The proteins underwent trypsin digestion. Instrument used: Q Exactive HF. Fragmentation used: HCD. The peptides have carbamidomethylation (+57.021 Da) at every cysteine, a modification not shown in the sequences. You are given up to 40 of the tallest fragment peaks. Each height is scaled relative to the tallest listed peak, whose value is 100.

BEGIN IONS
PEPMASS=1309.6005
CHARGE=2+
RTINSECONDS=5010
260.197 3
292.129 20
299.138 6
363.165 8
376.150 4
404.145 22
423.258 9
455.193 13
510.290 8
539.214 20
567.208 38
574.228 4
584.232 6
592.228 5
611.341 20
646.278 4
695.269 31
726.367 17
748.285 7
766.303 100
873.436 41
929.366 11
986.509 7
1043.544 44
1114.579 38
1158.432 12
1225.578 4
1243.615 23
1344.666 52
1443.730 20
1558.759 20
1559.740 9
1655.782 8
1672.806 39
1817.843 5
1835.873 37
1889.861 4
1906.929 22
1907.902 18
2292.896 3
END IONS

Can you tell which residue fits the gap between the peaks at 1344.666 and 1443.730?
The separation is 99.064, consistent with valine (V) at residue mass 99.068.

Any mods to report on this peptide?
Negative.

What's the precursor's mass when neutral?
That works out to 2617.186 Da: (m/z − 1.00728) × 2.

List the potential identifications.
QEYYQAYNDVTEAGIFDTSYLK
ID confidence: very high

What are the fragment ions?
b6-NH3: 766.303
y12: 1344.666
y9: 1043.544
y7: 873.436
y15: 1672.806
y10: 1114.579
b4-NH3: 567.208
y16: 1835.873
b5-NH3: 695.269
y11: 1243.615
y17: 1906.929
b3-NH3: 404.145
y14: 1558.759
y5: 611.341
internal YQ: 292.129
y13: 1443.730
y6: 726.367
internal YYQ: 455.193
b9-NH3: 1158.432
b7-NH3: 929.366
y3: 423.258
y4: 510.290
y15-NH3: 1655.782
internal YQA: 363.165
y8: 986.509
b4: 584.232
y16-H2O: 1817.843
y17-NH3: 1889.861
y2: 260.197

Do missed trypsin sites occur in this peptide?
No missed sites.

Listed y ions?
y2, y3, y4, y5, y6, y7, y8, y9, y10, y11, y12, y13, y14, y15, y16 and y17.